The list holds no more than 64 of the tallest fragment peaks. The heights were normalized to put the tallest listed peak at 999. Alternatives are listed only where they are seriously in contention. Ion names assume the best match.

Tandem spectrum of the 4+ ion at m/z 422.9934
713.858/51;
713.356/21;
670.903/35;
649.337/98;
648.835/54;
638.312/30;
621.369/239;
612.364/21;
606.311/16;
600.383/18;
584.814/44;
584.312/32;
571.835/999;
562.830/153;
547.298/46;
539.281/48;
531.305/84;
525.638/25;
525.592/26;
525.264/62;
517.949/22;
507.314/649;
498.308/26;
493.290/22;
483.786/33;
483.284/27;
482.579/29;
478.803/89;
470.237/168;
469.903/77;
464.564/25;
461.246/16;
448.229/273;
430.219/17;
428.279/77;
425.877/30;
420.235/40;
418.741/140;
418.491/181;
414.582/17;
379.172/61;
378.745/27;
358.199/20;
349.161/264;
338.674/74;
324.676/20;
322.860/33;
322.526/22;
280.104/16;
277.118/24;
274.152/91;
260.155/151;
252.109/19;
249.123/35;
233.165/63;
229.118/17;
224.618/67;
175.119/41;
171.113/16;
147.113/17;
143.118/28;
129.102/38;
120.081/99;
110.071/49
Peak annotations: y(1) 175.12 | y(5) 600.38 | y(6)++ 378.75 | y(7)++ 428.28 | y(8)++ 478.80 | y(9)++ 507.31 | y(10)++ 571.84 | y(11)++ 621.37 | y(11)+++ 414.58 | y(12)++ 670.90 | y(13)+++ 493.29 | y(14)+++ 531.31 | b(3) 349.16 | b(4) 448.23 | b(4)++ 224.62 | b(5) 547.30 | b(5)++ 274.15 | b(6)++ 338.67 | y(9)-H2O++ 498.31 | y(10)-H2O++ 562.83 | y(11)-H2O++ 612.36 | b(4)-H2O 430.22 | a(4) 420.24 | precursor-H2O++++ 418.49 | precursor-NH3++++ 418.74 | int VE 229.12 | int NH 252.11 | imm(H) 110.07
Putative IDs:
#1 PNHVVEGTVRAQLLR [99%]
Modified residues: none
Elemental formula: C73H125N25O21
Calculated mass: 1687.9482 Da
Backbone bonds with an ion: 11 of 14
Precursor neutral mass: 1687.944 Da

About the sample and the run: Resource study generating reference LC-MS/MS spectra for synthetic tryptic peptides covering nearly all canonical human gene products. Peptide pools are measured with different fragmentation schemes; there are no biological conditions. Sample details: run type: standard. The fragmentation method was HCD. Sample: chemically synthesised peptides.